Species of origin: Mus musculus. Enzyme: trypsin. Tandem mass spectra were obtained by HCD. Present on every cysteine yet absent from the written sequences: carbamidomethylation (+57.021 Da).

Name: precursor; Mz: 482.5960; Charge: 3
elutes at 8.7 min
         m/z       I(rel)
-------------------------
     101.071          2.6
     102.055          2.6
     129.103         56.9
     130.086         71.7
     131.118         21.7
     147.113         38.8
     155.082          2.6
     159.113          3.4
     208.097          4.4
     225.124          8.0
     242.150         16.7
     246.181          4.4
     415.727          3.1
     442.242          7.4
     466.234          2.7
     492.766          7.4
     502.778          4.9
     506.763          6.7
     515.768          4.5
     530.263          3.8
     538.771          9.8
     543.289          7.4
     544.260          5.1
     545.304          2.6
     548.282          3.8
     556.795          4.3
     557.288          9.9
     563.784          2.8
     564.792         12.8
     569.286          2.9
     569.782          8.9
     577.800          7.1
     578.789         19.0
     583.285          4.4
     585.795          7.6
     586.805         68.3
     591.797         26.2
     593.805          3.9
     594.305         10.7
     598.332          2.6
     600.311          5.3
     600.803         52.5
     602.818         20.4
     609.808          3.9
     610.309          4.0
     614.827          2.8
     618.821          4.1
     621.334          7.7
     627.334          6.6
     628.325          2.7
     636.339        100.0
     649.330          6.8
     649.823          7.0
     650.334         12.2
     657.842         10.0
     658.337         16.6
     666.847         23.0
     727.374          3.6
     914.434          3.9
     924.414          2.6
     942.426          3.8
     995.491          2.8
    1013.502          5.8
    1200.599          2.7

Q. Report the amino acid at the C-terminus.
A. K (lysine).

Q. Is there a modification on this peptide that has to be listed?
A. No.

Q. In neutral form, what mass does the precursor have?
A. Computed: 1444.766 Da. Method: (m/z − 1.00728) × 3.

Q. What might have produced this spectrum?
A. LQAERERETSVK - confident

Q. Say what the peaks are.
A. 101.071 imm Q, 102.055 imm E, 129.103 y1-18, 130.086 y1-17, 147.113 y1, 225.124 b2-17, 242.150 b2, 246.181 y2, 442.242 b7^2, 502.778 y8^2, 506.763 b8^2, 548.282 b9-18^2, 557.288 b9^2, 591.797 b10-18^2, 594.305 y10-17^2, 598.332 b5, 600.803 b10^2, 602.818 y10^2, 650.334 b11^2, 657.842 y11-18^2, 658.337 y11-17^2, 666.847 y11^2, 727.374 b6, 995.491 b8-17, 1200.599 b10